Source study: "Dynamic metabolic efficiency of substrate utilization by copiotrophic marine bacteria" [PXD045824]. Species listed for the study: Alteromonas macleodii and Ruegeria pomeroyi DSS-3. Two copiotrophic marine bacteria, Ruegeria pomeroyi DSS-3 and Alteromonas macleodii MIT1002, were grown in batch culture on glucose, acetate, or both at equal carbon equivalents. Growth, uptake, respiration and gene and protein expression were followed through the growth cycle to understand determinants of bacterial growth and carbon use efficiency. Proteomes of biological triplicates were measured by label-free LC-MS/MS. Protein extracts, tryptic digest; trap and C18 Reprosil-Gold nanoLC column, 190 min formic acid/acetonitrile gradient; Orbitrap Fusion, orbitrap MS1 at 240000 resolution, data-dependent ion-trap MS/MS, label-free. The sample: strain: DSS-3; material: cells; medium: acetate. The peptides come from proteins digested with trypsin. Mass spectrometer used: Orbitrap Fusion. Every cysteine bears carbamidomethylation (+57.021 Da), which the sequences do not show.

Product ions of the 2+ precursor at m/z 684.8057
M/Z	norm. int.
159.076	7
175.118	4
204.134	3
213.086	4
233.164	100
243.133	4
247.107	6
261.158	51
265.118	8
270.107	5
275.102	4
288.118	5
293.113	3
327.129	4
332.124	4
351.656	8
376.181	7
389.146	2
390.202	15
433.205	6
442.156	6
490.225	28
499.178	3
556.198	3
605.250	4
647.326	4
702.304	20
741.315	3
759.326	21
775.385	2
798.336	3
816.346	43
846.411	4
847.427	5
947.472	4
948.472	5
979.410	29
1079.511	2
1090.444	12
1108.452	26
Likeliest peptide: FIEYGGPDGGDGGK (99%)
Mods: none
Chemical formula: C60H85N15O22
Monoisotopic mass: 1367.5994 Da
Mass error: -1.8 ppm
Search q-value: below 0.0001
Neutral mass: 1367.597 Da
Residues whose order the peaks leave open: F1-I2, G13-K14
Marked peaks:
204.134: y2+
213.086: internal PD
233.164: a2+
243.133: internal IE
261.158: b2+
265.118: internal EY-CO
270.107: internal GPD
275.102: internal EY-H2O
293.113: internal EY
327.129: internal GGPD
351.656: y8++
376.181: y4+
390.202: b3+
433.205: y5+
442.156: internal PDGGD
490.225: y6+
499.178: internal PDGGDG
605.250: y7+
702.304: y8+
741.315: y9-H2O+
759.326: y9+
798.336: y10-H2O+
816.346: y10+
979.410: y11+
1090.444: b11-H2O+
1108.452: b11+
Probable second peptide in the scan: SAEMTAQWQASR, 2+, precursor 683.31. Ions: b2+ 159.076, y1+ 175.118, b3+ 288.118, y5+ 647.326, y6+ 775.385, y8+ 947.472